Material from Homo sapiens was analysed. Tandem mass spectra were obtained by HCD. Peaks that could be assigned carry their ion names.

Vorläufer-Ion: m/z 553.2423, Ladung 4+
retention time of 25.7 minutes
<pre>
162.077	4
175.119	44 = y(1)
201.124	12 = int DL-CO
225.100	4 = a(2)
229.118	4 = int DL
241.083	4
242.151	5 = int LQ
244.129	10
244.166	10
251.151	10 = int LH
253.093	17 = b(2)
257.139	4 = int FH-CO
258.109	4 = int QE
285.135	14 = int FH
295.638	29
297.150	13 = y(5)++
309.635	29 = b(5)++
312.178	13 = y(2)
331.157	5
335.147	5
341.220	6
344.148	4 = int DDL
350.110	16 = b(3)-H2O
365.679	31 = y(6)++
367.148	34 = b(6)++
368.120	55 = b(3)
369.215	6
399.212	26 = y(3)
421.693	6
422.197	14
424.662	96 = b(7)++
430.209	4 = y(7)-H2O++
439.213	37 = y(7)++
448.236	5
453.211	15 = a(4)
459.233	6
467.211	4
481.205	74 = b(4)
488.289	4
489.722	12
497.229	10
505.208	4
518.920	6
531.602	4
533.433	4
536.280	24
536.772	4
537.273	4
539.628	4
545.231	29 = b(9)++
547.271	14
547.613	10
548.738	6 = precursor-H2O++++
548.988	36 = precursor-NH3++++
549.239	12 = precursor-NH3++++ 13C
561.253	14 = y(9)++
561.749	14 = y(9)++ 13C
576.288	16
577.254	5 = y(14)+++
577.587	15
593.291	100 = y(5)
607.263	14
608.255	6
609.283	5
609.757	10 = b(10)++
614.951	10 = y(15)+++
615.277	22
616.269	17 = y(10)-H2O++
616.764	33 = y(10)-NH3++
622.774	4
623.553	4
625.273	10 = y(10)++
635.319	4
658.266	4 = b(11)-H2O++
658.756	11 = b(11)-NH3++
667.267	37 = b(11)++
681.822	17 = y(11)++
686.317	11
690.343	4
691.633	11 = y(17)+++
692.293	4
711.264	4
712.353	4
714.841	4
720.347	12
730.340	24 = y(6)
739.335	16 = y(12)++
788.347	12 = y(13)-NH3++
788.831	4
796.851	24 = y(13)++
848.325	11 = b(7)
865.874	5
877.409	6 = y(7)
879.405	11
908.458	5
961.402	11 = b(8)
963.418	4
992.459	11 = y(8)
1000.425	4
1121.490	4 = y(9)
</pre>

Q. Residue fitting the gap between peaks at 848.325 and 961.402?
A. Between the peaks lies a gap of 113.077, matching leucine or isoleucine (L/I), for which the residue mass is 113.084.

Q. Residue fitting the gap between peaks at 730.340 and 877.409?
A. The difference is 147.069, which corresponds to phenylalanine (F), residue mass 147.068.

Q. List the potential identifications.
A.
* HDDLHDDLQEDFHGHSHR [very high, 99%]